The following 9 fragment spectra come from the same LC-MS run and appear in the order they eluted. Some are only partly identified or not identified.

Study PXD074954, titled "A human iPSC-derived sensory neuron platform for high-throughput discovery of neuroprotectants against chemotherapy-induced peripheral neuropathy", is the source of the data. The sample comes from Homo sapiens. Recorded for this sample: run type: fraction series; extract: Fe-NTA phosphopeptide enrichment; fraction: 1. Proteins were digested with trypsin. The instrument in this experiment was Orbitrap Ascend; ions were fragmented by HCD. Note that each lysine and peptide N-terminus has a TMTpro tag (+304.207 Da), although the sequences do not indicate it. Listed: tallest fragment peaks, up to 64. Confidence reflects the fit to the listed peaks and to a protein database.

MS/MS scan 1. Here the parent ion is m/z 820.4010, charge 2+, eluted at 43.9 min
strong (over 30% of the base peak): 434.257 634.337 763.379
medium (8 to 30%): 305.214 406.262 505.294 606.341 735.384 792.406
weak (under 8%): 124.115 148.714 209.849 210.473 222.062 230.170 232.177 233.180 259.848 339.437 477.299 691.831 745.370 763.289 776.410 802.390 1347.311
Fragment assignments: nothing assigned
ID: no confident match
Precursor neutral mass: 1638.787 Da

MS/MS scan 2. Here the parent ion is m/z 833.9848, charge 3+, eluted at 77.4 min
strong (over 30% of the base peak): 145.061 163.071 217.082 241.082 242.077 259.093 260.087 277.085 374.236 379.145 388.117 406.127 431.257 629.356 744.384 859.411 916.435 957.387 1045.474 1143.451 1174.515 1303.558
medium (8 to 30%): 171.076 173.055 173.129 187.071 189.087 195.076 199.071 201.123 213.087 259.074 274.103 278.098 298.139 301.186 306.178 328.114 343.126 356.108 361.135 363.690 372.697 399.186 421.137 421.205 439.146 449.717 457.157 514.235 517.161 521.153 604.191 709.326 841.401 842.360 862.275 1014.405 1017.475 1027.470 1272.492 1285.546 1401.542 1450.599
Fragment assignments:
y2: 163.071
y3: 278.098
y4: 379.145
b5: 842.360
b6: 957.387
b7: 1014.405
b8: 1143.451
b9: 1272.492
b10: 1401.542
y2-H2O: 145.061
y3-H2O: 260.087
y4-H2O: 361.135
b2-H3PO4: 431.257
b4-H3PO4: 629.356
b4-H2O: 709.326
b5-H3PO4: 744.384
b6-H3PO4: 859.411
b7-H3PO4: 916.435
b8-H3PO4: 1045.474
b9-H3PO4: 1174.515
b10-H3PO4: 1303.558
b11-H3PO4: 1450.599
internal DG: 173.055
internal TV-CO: 173.129
internal GE: 187.071
internal TD-CO: 189.087
internal TD-H2O: 199.071
internal TV: 201.123
internal TD: 217.082
internal EE-H2O: 241.082
internal EM[Oxidation]-H2O: 259.074
internal EE: 259.093
internal TN[Deamidated]G: 274.103
internal EM[Oxidation]: 277.085
internal EEM[Oxidation]-H2O: 388.117
internal EEM[Oxidation]: 406.127
internal M[Oxidation]EED: 521.153
ID: S[Phospho]GPTDDGEEEM[Oxidation]EEDTVTN[Deamidated]GS
P(correct): 0.90
Molecular formula: C88[13C]7H148N21[15N]2O51PS
Protein match: U2 small nuclear ribonucleoprotein A' (SNRPA1, P09661)
Position in protein: 236-255
Species: Homo sapiens
Precursor neutral mass: 2498.933 Da

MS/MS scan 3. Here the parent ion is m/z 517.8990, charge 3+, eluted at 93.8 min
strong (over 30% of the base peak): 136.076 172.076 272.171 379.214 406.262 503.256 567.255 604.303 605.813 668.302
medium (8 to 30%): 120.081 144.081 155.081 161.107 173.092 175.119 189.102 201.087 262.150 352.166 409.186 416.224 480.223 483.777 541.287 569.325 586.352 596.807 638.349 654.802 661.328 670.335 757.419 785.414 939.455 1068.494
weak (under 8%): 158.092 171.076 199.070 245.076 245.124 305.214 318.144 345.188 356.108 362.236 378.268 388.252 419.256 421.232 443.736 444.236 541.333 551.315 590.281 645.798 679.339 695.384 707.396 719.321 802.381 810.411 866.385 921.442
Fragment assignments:
y1: 175.119
y2: 262.150
y3: 409.186
y4: 480.223
y5: 567.255
y6: 668.302
b1: 406.262
b2: 569.325
y1-NH3: 158.092
y2-NH3: 245.124
y3-CH4SO: 345.188
y4-CH4SO: 416.224
y5-CH4SO: 503.256
y6-CH4SO: 604.303
b2-H2O: 551.315
b3-H3PO4: 638.349
b4-H3PO4: 785.414
a1: 378.268
a2: 541.333
imm. F: 120.081
imm. Y: 136.076
whole tag: 305.214
ID: TYS[Phospho]FTSAM[Oxidation]SR via the M+1 peak
P(correct): 0.99
Molecular formula: C57[13C]7H101N14[15N]2O24PS
Protein match: Ral GTPase-activating protein subunit alpha-2 (RALGAPA2, Q2PPJ7)
Position in protein: 484-493
Species: Homo sapiens
Precursor neutral mass: 1550.675 Da (M+1 peak)

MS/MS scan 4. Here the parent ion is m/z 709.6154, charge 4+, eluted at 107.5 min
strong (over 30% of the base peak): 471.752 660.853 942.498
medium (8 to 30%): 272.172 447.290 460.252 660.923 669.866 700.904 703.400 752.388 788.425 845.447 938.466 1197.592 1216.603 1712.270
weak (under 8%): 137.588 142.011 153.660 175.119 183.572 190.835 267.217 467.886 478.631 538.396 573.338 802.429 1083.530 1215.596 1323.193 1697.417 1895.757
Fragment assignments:
y1: 175.119
y2: 272.172
y4: 460.252
y5: 573.338
y7: 788.425
y8: 845.447
y9: 942.498
y9^2+: 471.752
y12: 1215.596
y12-H2O: 1197.592
b3-H3PO4^2+: 447.290
b9-H2O^2+: 752.388
b13-H2O^2+: 938.466
y12 isotope: 1216.603
ID: S[Phospho]KSPASTSSVN[Deamidated]GTPGSQLSTPR
P(correct): 0.85
Molecular formula: C103[13C]14H198N29[15N]4O45P
Protein match: Serine/threonine-protein kinase DCLK1 (DCLK1, O15075)
Position in protein: 305-326
Species: Homo sapiens
Precursor neutral mass: 2834.432 Da

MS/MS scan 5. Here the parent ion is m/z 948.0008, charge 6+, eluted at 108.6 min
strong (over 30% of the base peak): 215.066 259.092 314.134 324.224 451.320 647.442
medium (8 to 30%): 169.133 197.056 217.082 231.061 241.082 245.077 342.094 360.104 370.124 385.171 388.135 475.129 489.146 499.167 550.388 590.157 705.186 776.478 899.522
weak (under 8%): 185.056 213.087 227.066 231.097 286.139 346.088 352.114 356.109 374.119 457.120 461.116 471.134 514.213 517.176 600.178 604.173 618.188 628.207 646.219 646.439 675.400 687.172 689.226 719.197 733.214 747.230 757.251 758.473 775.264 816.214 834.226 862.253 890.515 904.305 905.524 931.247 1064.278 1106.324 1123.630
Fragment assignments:
y1: 451.320
y2: 550.388
y3: 647.442
y3^2+: 324.224
y4: 776.478
y5: 905.524
y4-H2O: 758.473
internal AVD: 286.139
internal EEE-H2O: 370.124
internal EEE: 388.135
ID: EEKEEETAAAPPVEEGEEQKPPAAEELAVDTGKAEEPVK via the M+1 peak
P(correct): 0.40
Also possible: EEKEEETAAAPPVEEGEEQ[Deamidated]KPPAAEELAVDTGKAEEPVK 0.20
Precursor neutral mass: 5681.961 Da (M+1 peak)

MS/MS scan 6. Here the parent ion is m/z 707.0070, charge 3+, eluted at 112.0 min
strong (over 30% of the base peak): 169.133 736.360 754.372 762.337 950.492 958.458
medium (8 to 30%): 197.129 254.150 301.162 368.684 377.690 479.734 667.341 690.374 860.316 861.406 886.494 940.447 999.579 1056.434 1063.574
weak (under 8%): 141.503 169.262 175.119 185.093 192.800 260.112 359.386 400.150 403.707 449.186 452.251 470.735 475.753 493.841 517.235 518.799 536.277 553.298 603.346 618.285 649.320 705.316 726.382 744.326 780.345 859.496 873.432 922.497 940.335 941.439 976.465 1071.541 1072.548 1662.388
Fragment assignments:
y1: 175.119
y8: 860.316
y10: 1056.434
b1: 452.251
b2: 553.298
b3: 667.341
b4: 754.372
b6: 950.492
b7: 1063.574
y3-H2O: 301.162
y5-H2O: 517.235
y6-H2O: 618.285
y7-H3PO4: 705.316
y8-H3PO4: 762.337
y9-H3PO4: 861.406
y10-H3PO4: 958.458
y10-H3PO4^2+: 479.734
y11-H3PO4: 1071.541
y11-H3PO4^2+: 536.277
b3-CH4SO: 603.346
b4-CH4SO: 690.374
b4-H2O: 736.360
b6-CH4SO: 886.494
b7-CH4SO: 999.579
a4: 726.382
a6: 922.497
internal PV-CO: 169.133
internal SP: 185.093
internal PV: 197.129
internal PVG: 254.150
ID: M[Oxidation]TNSPVLPVGS[Phospho]TTN[Deamidated]GSR
P(correct): 0.70
Precursor neutral mass: 2117.999 Da

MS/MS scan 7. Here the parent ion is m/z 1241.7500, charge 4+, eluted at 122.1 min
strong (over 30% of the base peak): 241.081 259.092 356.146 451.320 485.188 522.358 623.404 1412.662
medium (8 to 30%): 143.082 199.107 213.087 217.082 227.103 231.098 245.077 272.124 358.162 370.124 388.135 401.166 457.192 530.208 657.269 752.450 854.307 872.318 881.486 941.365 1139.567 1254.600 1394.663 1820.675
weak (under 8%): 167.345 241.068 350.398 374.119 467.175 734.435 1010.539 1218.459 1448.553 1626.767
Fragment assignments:
y1: 451.320
y2: 522.358
y3: 623.404
y4: 752.450
y5: 881.486
y6: 1010.539
y7: 1139.567
y8: 1254.600
y10: 1412.662
y12: 1626.767
y4-H2O: 734.435
y10-H2O: 1394.663
internal PE-CO: 199.107
internal TE-H2O: 213.087
internal DT: 217.082
internal PE: 227.103
internal TE: 231.098
internal EE-H2O: 241.081
internal ED: 245.077
internal EE: 259.092
internal DVG: 272.124
internal PEE: 356.146
internal EEE-H2O: 370.124
internal EDE: 374.119
internal EEE: 388.135
internal PEEE: 485.188
ID: EPEEEPEET[Phospho]AEDTTEDTEQDEDEEM[Oxidation]DVGTDEEEETAK
P(correct): 0.25
Also possible: EPEEEPEETAEDT[Phospho]TEDTEQDEDEEM[Oxidation]DVGTDEEEETAK 0.20; EPEEEPEETAEDTT[Phospho]EDTEQDEDEEM[Oxidation]DVGTDEEEETAK 0.20; EPEEEPEETAEDTTEDT[Phospho]EQDEDEEM[Oxidation]DVGTDEEEETAK 0.20
Protein match: Endoplasmin (HSP90B1, P14625)
Position in protein: 758-794
Species: Homo sapiens
Precursor neutral mass: 4962.971 Da

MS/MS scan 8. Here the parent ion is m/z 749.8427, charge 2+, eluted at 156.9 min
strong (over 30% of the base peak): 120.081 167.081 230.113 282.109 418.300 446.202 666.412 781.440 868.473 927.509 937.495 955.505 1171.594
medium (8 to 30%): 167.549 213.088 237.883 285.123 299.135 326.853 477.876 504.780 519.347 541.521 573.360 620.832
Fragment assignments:
y2: 230.113
b1: 418.300
b2: 519.347
b3: 666.412
b4: 781.440
b5: 868.473
b6: 955.505
y2-NH3: 213.088
y3-H3PO4: 299.135
y4-H3PO4: 446.202
b6-H2O: 937.495
b8-H3PO4: 1171.594
a6: 927.509
imm. F: 120.081
ID: LTFDSSFS[Phospho]PN
P(correct): 0.99
Molecular formula: C58[13C]7H97N12[15N]2O24P
Protein match: Non-selective voltage-gated ion channel VDAC1 (VDAC1, P21796)
Position in protein: 97-106
Species: Homo sapiens
Precursor neutral mass: 1497.671 Da

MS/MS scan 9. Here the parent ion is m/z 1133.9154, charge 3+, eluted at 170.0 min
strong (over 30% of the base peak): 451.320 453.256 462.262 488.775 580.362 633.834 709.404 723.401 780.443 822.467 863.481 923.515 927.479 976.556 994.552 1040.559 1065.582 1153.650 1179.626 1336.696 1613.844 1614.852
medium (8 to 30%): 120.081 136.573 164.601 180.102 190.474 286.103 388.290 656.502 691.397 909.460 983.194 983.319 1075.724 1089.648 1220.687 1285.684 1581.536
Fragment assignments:
y1: 451.320
y2: 580.362
y3: 709.404
y4: 780.443
y5: 927.479
y6: 1040.559
y7: 1153.650
b4: 723.401
b5: 822.467
b6: 923.515
b7: 994.552
b8: 1065.582
b9: 1179.626
b13: 1613.844
y3-H2O: 691.397
y5-CH4SO: 863.481
y5-H2O: 909.460
y7-CH4SO: 1089.648
y8-CH4SO: 1220.687
y8-H2O^2+: 633.834
imm. F: 120.081
b13 isotope: 1614.852
ID: PYGTVTAANSSFLTDGASAMLIM[Oxidation]AEEK
P(correct): 0.98
Molecular formula: C136[13C]14H241N31[15N]4O49S2
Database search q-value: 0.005
Protein match: Trifunctional enzyme subunit beta, mitochondrial (HADHB, P55084)
Position in protein: 299-325
Species: Homo sapiens
Precursor neutral mass: 3398.724 Da